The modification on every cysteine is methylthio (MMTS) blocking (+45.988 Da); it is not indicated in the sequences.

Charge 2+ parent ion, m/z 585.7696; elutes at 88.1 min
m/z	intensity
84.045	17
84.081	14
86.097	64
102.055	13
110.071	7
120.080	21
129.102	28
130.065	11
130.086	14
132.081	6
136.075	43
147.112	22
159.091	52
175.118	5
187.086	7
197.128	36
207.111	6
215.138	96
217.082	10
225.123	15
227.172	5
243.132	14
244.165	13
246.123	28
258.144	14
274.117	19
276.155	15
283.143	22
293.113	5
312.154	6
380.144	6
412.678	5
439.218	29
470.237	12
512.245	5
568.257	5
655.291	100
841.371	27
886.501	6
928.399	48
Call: ELSWSEYEK (prob. 99%)
Modifications: none
Chemical formula: C53H75N11O19
Monoisotopic mass: 1169.5241 Da
Precursor mass error: +0.5 ppm
Matched intensity: 82%
Cleavages seen: 7 of 8
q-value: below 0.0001
Precursor neutral mass: 1169.525 Da
Order taken from the database: E1-L2
Explained peaks: 84.045: imm(E-H2O), 84.081: imm(K-NH3), 86.097: imm(L/I), 102.055: a1, 129.102: y1-H2O, 130.086: y1-NH3, 136.075: imm(Y), 147.112: y1, 159.091: imm(W), 215.138: a2, 217.082: internal SE, 225.123: b2-H2O, 243.132: b2, 246.123: internal SW-CO, 258.144: y2-H2O, 274.117: internal SW, 276.155: y2, 293.113: internal EY, 312.154: b3-H2O, 380.144: internal SEY, 412.678: y6-NH3++, 439.218: y3, 512.245: y8-H2O++, 568.257: y4, 655.291: y5, 841.371: y6, 928.399: y7

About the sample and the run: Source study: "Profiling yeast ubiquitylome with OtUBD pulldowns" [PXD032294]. Sample origin: Saccharomyces cerevisiae. Sample details: material: whole cell lysate, affinity pulldown eluate; medium: YPD; time: mid-exponential phase. Protease: trypsin. The measurements were made on Q Exactive.